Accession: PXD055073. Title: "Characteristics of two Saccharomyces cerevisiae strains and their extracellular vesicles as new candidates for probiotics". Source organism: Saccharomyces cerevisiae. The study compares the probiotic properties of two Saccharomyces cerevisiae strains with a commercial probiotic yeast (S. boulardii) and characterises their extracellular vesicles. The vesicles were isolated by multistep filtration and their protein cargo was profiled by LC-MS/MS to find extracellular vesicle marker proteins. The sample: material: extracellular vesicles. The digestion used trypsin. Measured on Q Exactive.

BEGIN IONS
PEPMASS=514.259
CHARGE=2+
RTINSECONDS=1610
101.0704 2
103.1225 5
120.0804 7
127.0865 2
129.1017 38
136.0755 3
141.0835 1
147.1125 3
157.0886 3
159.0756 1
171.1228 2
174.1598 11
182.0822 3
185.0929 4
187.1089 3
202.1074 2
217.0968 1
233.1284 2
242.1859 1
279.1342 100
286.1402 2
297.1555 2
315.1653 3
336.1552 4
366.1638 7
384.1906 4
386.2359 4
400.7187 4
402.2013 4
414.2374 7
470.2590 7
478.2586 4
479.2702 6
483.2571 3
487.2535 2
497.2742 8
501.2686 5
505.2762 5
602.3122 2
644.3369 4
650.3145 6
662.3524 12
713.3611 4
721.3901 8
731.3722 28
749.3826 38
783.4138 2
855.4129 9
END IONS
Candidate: KGEVTFSPY
Reliability: 0.99
Alternatives: -
Modifications: none; Molecular formula: C48H70N10O15; Bond coverage: 5 of 8; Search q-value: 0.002; Cleavage: one end was not made by the enzyme
Fragment annotation: 120.0804 (Imm-F), 136.0755 (Imm-Y), 182.0822 (y1), 185.0929 (internal SP), 279.1342 (y2), 286.1402 (internal GEV), 297.1555 (b3-H2O), 315.1653 (b3), 336.1552 (internal TFS), 366.1638 (y3), 414.2374 (b4), 497.2742 (b5-H2O), 644.3369 (b6-H2O), 662.3524 (b6), 713.3611 (y6), 721.3901 (a7), 731.3722 (b7-H2O), 749.3826 (b7)